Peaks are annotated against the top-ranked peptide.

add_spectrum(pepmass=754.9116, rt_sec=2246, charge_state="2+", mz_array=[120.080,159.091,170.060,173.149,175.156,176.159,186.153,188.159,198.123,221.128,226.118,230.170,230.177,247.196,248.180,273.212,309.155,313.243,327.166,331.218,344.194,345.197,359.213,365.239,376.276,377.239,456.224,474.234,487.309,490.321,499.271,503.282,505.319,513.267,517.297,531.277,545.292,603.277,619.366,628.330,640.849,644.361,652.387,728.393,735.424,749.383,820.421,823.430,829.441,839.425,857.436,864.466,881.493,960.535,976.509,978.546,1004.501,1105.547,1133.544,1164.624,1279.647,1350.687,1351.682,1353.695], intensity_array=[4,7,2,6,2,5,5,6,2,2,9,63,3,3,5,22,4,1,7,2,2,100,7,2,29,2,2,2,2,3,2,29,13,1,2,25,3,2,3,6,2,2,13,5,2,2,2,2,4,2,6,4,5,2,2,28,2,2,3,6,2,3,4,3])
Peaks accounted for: y1 +K(tmt) 376.276 | y2 +E 505.319 | y3 +F 652.387 | y5 +QT 881.493 | y6 +P 978.546 | y7 +W 1164.624 | b1 +(tmt)-D 345.197 | b2 +W 531.277 | b3 +P 628.330 | b5 +QT 857.436 | b6 +F 1004.501 | b7 +E 1133.544 | y2-H2O 487.309 | y4-H2O 735.424 | y5-NH3 864.466 | y6-H2O 960.535 | b2-H2O 513.267 | b5-H2O 839.425 | a2 503.282 | a5 829.441 | a6 976.509 | a7 1105.547 | int(PQ-CO) 198.123 | int(PQ) 226.118 | int(PQT-H2O) 309.155 | int(PQT) 327.166 | int(PQTF) 474.234 | int(PQTFE) 603.277 | imm. F 120.080 | imm. W 159.091 | tag ion 230.170
Leading candidate: (tmt)-DWPQTFEK(tmt)
Posterior probability: 99%
Mods: a TMT 6/10/11-plex tag on the N-terminus and a TMT 6/10/11-plex tag on K8
Theoretical neutral mass: 1507.8077 Da
Backbone bonds with an ion: 6 of 7
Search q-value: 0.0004
Neutral mass: 1507.809 Da

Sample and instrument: Sample source (organism): Rattus norvegicus. The sample: material: whole brain. Enzyme: trypsin. Tandem mass spectra were obtained on Orbitrap Fusion by means of HCD fragmentation.